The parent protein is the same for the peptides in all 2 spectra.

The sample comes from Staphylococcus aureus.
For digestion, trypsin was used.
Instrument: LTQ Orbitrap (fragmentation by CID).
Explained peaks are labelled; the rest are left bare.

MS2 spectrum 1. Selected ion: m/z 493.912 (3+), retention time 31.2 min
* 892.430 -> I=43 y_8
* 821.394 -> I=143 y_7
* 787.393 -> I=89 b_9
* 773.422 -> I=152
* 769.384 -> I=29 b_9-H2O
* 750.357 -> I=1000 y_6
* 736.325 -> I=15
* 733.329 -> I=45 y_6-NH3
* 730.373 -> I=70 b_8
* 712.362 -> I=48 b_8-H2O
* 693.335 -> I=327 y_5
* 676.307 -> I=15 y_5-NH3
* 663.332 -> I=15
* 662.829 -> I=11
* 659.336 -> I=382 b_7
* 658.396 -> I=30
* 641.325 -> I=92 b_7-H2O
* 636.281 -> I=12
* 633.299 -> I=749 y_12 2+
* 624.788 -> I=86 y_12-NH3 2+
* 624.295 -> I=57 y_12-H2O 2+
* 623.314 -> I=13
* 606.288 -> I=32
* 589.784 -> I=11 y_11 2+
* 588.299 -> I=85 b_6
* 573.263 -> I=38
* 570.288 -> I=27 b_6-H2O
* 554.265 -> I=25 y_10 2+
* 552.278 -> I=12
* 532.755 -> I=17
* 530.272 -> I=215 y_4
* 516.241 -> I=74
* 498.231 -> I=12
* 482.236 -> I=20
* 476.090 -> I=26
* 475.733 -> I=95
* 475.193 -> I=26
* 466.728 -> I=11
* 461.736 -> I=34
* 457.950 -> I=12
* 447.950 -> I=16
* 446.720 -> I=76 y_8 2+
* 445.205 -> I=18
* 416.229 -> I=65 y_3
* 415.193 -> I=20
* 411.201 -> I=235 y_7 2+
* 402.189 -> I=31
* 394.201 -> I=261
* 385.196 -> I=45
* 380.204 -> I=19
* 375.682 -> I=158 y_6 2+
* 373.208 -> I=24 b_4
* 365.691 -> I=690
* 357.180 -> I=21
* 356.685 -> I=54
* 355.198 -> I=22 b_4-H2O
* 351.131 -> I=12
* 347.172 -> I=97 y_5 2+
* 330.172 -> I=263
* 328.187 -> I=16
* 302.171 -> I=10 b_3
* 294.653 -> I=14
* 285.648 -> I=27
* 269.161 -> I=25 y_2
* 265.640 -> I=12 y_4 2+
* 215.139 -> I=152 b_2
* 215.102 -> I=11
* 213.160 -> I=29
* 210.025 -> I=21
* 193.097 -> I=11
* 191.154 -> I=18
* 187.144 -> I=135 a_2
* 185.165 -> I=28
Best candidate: TISASQAAGYNFIH
Assignment confidence: 0.99
Alternatives: nothing close

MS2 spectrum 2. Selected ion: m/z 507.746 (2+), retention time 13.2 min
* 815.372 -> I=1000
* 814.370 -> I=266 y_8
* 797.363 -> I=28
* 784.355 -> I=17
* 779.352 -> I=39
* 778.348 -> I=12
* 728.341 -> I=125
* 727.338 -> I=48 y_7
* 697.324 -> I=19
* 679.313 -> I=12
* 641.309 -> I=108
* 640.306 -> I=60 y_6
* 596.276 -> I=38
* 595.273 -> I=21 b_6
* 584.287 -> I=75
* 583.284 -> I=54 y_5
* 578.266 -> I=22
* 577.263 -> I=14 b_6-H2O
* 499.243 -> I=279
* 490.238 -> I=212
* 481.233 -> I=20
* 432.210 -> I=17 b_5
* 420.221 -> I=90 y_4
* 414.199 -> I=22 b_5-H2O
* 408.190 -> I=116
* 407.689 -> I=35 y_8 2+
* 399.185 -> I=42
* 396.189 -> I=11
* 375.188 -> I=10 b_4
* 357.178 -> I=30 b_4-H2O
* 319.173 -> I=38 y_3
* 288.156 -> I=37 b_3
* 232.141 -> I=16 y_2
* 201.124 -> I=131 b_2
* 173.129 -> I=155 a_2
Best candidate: SISSGYTSGR
Assignment confidence: 0.99
Alternatives: nothing close

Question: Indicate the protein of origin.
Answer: Staphylococcal secretory antigen ssaA2 (ssaA2, Q99RX4).

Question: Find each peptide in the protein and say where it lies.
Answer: SISSGYTSGR (154-163), TISASQAAGYNFIH (254-267).

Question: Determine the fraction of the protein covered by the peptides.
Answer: The sequence coverage is 24 of 267 residues, equal to 9%.